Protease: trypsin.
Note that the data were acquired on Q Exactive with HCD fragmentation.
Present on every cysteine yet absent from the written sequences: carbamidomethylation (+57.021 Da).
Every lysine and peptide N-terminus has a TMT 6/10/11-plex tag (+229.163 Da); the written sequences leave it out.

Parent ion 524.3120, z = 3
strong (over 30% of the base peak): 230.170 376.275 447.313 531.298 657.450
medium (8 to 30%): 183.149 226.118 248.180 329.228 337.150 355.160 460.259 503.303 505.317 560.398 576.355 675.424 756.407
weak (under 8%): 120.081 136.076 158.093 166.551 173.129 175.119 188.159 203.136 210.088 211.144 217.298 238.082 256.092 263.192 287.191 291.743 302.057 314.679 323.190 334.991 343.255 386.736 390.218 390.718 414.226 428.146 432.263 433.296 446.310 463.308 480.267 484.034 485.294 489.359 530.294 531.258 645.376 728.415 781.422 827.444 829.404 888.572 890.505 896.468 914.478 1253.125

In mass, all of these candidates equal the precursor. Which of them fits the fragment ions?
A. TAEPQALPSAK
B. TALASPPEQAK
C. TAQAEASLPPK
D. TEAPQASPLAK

It's D: TEAPQASPLAK. Tally of matched b and y ions: 5 for A, 2 for B, 1 for C and 10 for D.

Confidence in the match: 0.99
Matched peaks: 531.30 = b3, 376.28 = y1, 447.31 = y2, 230.17 = cleaved tag, 657.45 = y4, 560.40 = y3, 756.41 = b5, 460.26 = b2, 226.12 = int PQ, 183.15 = int PL-CO, 503.30 = a3, 329.23 = y4++, 914.48 = b7, 211.14 = int PL, 728.42 = a5, 896.47 = b7-H2O, 827.44 = b6, 432.26 = a2